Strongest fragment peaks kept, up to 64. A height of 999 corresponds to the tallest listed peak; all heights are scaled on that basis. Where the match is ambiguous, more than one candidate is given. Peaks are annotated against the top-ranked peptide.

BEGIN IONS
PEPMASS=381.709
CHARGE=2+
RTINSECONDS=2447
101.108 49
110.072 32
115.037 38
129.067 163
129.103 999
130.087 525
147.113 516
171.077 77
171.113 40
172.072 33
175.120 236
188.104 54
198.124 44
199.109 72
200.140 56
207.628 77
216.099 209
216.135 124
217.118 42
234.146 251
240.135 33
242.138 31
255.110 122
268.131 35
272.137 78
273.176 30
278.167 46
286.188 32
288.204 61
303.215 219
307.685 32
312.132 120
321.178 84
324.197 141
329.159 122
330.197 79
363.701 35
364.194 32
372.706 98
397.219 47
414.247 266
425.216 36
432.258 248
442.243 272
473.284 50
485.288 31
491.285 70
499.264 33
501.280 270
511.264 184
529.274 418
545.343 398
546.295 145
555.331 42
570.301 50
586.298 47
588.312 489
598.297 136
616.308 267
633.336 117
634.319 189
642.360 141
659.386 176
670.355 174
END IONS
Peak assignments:
101.108	Imm-K
129.103	y1-H2O
130.087	y1-NH3
147.113	y1
216.135	y2-H2O
217.118	y2-NH3
234.146	y2
255.110	b2-NH3
272.137	b2
312.132	b3-NH3
321.178	y3
324.197	y6 2+
329.159	b3
372.706	p-H2O 2+
414.247	a4
425.216	b4-NH3
442.243	b4
491.285	y5
501.280	a5
511.264	b5-H2O
529.274	b5
588.312	a6
598.297	b6-H2O
616.308	b6
Call: DRGLSSK 0.99
Modified residues: none; Theoretical neutral mass: 761.4032 Da; Matched intensity: 61%; Cleavages seen: 6 of 6; Neutral mass: 761.403 Da; Order taken from the database: none

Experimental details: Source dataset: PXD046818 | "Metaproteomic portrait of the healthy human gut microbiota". Recorded for this sample: organism: human gut metagenome; material: feces; clinical group: healthy. Proteins were proteolysed with trypsin. Fragmentation was carried out by HCD, with orbitrap as the instrument.